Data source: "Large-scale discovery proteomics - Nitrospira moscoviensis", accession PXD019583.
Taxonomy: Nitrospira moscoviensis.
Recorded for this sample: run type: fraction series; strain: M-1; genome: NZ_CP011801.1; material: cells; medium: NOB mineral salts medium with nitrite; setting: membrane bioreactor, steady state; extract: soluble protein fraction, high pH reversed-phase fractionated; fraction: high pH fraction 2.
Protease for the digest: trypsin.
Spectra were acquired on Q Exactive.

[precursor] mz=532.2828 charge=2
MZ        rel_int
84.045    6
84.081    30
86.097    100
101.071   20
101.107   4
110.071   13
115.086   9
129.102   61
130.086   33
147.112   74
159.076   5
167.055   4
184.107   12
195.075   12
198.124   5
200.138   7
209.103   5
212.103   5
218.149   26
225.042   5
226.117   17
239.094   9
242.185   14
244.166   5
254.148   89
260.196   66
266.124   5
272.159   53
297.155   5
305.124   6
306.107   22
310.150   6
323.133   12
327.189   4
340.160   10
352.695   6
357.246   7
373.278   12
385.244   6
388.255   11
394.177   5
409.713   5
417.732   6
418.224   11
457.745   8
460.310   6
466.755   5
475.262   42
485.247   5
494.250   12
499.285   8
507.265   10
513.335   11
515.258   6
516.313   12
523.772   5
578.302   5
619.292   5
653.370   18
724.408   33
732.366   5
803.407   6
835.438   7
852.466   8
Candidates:
  NPQAHQGLAK [0.99]
Mods: none | Elemental formula: C45H74N16O14 | Precursor mass error: -5.6 ppm | Intensity explained: 60% | Bond coverage: 8 of 9 | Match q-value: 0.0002 | From protein: Uncharacterized protein (NITMOv2_1002, A0A0K2G9A6) | Location: 166-175 | Species: Nitrospira moscoviensis | Precursor neutral mass: 1062.551 Da
Fragment annotation: 84.045 immonium Q-NH3; 84.081 immonium K-NH3; 86.097 immonium L/I; 101.071 immonium Q; 101.107 immonium K; 110.071 immonium H; 129.102 y1-H2O; 130.086 y1-NH3; 147.112 y1; 184.107 a2; 195.075 b2-NH3; 198.124 int PQ-CO; 200.138 y2-H2O; 209.103 int AH; 212.103 b2; 218.149 y2; 226.117 int PQ; 266.124 int HQ; 297.155 int PQA; 323.133 b3-NH3; 327.189 y6^2+; 340.160 b3; 388.255 y4; 418.224 y8-NH3^2+; 466.755 y9-NH3^2+; 475.262 y9^2+; 499.285 y5-NH3; 516.313 y5; 523.772 prec-NH3^2+; 619.292 int PQAHQG; 653.370 y6; 724.408 y7; 835.438 y8-NH3; 852.466 y8